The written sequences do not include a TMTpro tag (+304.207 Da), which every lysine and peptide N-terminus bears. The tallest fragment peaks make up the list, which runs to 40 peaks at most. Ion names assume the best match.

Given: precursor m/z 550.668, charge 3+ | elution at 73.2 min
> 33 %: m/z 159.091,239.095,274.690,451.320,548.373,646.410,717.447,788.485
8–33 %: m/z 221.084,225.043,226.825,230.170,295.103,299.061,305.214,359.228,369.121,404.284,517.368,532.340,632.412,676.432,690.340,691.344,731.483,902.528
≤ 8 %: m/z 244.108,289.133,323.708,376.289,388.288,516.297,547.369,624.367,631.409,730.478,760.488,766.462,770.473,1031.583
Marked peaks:
m/z 451.320: y1
m/z 548.373: y2
m/z 274.690: y2^2+
m/z 676.432: y4
m/z 404.284: b1
m/z 517.368: b2
m/z 646.410: b3
m/z 717.447: b4
m/z 788.485: b5
m/z 1031.583: b7
m/z 770.473: b5-18
m/z 376.289: a1
m/z 760.488: a5
m/z 244.108: internal WG
m/z 159.091: Imm-W
m/z 305.214: whole tag
Candidates:
#1 VIEAAWGAPK (confidence 99%)
Cleavages seen: 9 of 9
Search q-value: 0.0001

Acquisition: Enzyme: trypsin. Acquisition instrument: Orbitrap Fusion Lumos.